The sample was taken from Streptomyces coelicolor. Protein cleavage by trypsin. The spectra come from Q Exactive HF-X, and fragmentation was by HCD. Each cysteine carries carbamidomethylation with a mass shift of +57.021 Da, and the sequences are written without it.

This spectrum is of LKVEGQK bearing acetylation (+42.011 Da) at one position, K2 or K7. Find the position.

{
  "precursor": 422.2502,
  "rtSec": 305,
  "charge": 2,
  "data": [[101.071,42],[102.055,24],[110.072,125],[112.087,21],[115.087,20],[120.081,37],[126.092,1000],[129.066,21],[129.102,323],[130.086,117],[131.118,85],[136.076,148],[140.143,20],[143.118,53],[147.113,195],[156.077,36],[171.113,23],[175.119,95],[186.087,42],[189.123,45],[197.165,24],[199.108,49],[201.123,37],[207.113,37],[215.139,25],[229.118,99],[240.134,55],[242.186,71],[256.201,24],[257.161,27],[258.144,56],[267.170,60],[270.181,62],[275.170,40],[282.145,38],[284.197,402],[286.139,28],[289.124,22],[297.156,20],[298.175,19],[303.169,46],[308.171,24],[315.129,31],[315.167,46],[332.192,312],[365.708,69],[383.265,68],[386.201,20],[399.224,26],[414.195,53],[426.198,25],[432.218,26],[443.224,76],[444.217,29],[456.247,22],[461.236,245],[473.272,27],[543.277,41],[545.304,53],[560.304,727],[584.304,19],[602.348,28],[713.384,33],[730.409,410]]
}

The peptide is LK[+42.0106]VEGQK, with the modification on K2. Agreement with b2 at 284.197, y3 at 332.192 and y5 at 560.304 is found for K2 but not for K7.

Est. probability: 99%
Assigned peaks: 126.092 = imm. K(ac)-17, 560.304 = y5, 730.409 = y6, 284.197 = b2, 129.102 = y1-18, 332.192 = y3, 461.236 = y4, 147.113 = y1, 130.086 = y1-17, 229.118 = int VE, 443.224 = y4-18, 242.186 = int K[+42.0106]V-28, 365.708 = y6^2+, 383.265 = b3, 270.181 = int K[+42.0106]V, 267.170 = b2-17, 258.144 = y2-17, 414.195 = int VEGQ, 143.118 = imm. K(ac), 315.167 = y3-17, 186.087 = int GQ, 101.071 = imm. Q, 543.277 = y5-17, 275.170 = y2, 201.123 = int VE-28, 713.384 = y6-17, 315.129 = int EGQ, 286.139 = int VEG, 257.161 = y2-18, 399.224 = int K[+42.0106]VE, 256.201 = a2, 102.055 = imm. E, 456.247 = int K[+42.0106]VEG